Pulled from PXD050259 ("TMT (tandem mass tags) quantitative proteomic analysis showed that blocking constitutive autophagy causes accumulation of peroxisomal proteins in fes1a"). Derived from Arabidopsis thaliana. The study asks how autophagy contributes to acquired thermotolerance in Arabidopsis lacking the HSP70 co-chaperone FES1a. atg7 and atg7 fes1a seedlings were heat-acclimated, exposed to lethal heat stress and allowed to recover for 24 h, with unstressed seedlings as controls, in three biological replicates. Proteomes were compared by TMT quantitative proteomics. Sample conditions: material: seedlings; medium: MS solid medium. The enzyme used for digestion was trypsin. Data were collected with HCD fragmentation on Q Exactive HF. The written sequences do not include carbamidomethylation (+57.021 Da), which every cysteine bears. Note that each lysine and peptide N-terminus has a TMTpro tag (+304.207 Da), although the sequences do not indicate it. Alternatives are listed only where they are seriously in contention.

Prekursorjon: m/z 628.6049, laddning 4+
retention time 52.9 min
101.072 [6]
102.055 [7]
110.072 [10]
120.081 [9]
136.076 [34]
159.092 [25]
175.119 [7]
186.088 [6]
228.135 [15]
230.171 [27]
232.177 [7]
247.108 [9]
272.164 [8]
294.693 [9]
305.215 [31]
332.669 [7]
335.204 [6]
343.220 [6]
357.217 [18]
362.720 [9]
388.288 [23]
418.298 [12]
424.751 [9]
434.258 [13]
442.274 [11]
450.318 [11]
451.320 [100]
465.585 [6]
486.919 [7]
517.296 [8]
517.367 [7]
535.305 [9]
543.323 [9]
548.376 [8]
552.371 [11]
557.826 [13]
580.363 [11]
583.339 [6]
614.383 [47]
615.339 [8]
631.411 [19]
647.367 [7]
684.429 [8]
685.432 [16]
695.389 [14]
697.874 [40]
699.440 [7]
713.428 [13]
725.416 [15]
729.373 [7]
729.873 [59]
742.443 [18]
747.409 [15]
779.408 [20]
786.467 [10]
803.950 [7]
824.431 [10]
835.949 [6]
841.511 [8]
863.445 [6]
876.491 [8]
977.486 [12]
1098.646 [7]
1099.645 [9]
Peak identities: 451.320 y1+ | 614.383 y2+ | 742.443 y3+ | 841.511 y4+ | 434.258 b1+ | 535.305 b2+ | 557.826 b4++ | 615.339 b5++ | 729.873 b7++ | 779.408 b8++ | 835.949 b9++ | 725.416 y3-NH3+ | 517.296 b2-H2O+ | 101.072 imm(Q) | 102.055 imm(E) | 136.076 imm(Y) | 305.215 tag ion
Putative peptide: ETM[Oxidation]KDNDVLVQYK, 0.99
Mods: oxidation on M3
Precursor error: +1.3 ppm
Backbone bonds with an ion: 10 of 12
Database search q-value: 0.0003
Residues whose order the peaks leave open: M3-K4, N6-D7
Likely also present: HTLGYWEDEK [z=3] - 543.323 b2+ | 580.363 y2+ | 695.389 y3+ | 713.428 b4+ | 824.431 y4+ | 876.491 b5+